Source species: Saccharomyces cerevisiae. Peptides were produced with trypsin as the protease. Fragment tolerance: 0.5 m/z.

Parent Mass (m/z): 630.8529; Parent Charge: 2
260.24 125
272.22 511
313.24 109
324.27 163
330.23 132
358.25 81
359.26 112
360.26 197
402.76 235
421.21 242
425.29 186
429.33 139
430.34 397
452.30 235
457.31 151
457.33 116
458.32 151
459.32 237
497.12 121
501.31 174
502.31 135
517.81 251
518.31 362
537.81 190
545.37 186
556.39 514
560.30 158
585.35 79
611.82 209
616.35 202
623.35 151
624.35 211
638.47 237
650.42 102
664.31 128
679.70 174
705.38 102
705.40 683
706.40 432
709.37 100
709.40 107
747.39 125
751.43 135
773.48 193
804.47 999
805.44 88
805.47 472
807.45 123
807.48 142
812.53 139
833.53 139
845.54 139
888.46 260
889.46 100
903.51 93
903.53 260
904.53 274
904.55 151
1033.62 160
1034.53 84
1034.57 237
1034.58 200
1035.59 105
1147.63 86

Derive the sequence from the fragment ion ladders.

At charge 2+, a precursor m/z of 630.8529 gives a neutral mass of 1259.691 Da.

We read the y series from the C-terminus, starting from water plus a proton (19.018):
y2 260.24: +241.22 = perhaps K/Q + L/I (order unknown)
y4 430.34: +170.10 = perhaps A + V, or G + L/I (order unknown)
y5 545.37: +115.03 = D
y6 705.40: +160.03 = C(+57.02)
y7 804.47: +99.07 = V
y8 903.53: +99.06 = V
y9 1034.57: +131.04 = M
y10 1147.63: +113.06 = L/I
MH+ exceeds the last y ion by 113.07, corresponding to L/I

With a proton (1.007) as the starting point, the b ladder from the N-terminus reads:
b? 358.25: +357.24 = a gap of unknown composition
b? 457.31: +99.06 = V
b? 556.39: +99.08 = V
b? 888.46: +332.07 = a gap of unknown composition
What is left from the last b ion to MH+ less water: 354.23 = a gap of unknown composition

The complement of y 430.34 lies 57.09 from b 888.46: G
The complement of y 260.24 lies 113.01 from b 888.46: L/I

Reading, N- to C-terminus: LLMVVC[Carbamidomethyl]DGL<241.22> (unresolved stretches are given as masses). I and L are not distinguished.

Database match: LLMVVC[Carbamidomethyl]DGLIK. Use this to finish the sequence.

IK accounts for the 241.22 gap (calc. 241.179).
The peptide's calculated mass is 1259.698 Da.

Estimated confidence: very high, 99%
Interpreted peaks:
260.24 → y2
330.23 → a3
358.25 → b3
402.76 → y7(2+)
429.33 → a4
430.34 → y4
452.30 → y8(2+)
457.31 → b4
517.81 → y9(2+)
545.37 → y5
556.39 → b5
705.40 → y6
804.47 → y7
805.44 → y7 iso1
888.46 → b8
889.46 → b8 iso1
903.53 → y8
1034.57 → y9
1147.63 → y10